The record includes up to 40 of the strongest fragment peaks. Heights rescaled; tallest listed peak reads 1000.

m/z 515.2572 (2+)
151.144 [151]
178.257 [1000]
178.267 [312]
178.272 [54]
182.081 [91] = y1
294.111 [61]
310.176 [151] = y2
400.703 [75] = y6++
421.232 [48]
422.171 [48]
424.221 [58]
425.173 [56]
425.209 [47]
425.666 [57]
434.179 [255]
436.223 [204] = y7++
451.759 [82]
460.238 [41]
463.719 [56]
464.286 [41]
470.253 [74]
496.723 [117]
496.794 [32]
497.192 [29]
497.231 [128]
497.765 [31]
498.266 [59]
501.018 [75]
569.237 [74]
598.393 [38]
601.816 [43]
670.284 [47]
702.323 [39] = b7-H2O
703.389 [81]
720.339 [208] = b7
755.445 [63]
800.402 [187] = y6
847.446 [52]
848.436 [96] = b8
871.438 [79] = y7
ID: SAAPM[+15.9949]FVKY
Reliability: 0.99
Could also be: none
PTMs: oxidation on M5
Calculated monoisotopic mass: 1028.5001 Da
Precursor mass error: -0.2 ppm
Residues the ladder does not order: S1-A2, P4-V7
Probable co-eluting peptide: ASLSTFQQM[+15.9949] [z=2] - 294.111 (y2), 422.171 (y3), 460.238 (b5), 569.237 (y4), 670.284 (y5)

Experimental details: The sample was prepared from Homo sapiens. Recorded for this sample: material: brain tumor tissue; clinical group: medulloblastoma; extract: HLA class I immunoprecipitation (W6/32). These peptides were analyzed without prior protease digestion. Acquisition details: instrument Orbitrap Fusion Lumos, fragmentation CID.